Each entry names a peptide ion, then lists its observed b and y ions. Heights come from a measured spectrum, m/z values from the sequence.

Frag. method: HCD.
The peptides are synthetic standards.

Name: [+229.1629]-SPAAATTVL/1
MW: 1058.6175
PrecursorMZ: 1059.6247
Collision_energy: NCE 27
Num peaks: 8
317.202 36 b1
485.292 22 b3
556.329 47 b4
627.366 61 b5
728.414 51 b6
743.430 33 y8
829.462 66 b7
928.530 100 b8

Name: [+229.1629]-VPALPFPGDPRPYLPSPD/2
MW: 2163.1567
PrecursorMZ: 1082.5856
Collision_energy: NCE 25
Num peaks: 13
329.239 22 b1
497.328 2 b3
610.413 14 b4
777.883 1 y14²⁺
854.534 3 b6
875.498 1 b14²⁺
918.470 8 y17²⁺
967.541 1 b16²⁺
1041.536 100 y9
1123.635 80 b9
1310.638 2 y12
1554.759 6 y14
1835.933 6 y17

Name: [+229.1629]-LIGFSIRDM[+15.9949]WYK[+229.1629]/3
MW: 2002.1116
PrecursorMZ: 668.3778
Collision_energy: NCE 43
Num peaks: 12
343.254 99 b1
376.276 100 y1
456.338 33 b2
508.826 9 b7²⁺
513.360 35 b3
539.339 68 y2
566.340 29 b8²⁺
660.428 34 b4
725.418 27 y3
747.460 41 b5
860.544 9 b6
1627.850 7 b11

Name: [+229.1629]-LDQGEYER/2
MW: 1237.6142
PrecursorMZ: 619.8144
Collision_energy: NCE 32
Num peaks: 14
175.119 61 y1
304.162 3 y2
343.254 20 b1
458.281 100 b2
467.225 28 y3
586.340 9 b3
596.267 1 y4
643.361 10 b4
653.289 7 y5
772.404 59 b5
781.348 79 y6
896.374 26 y7
935.467 24 b6
1064.510 37 b7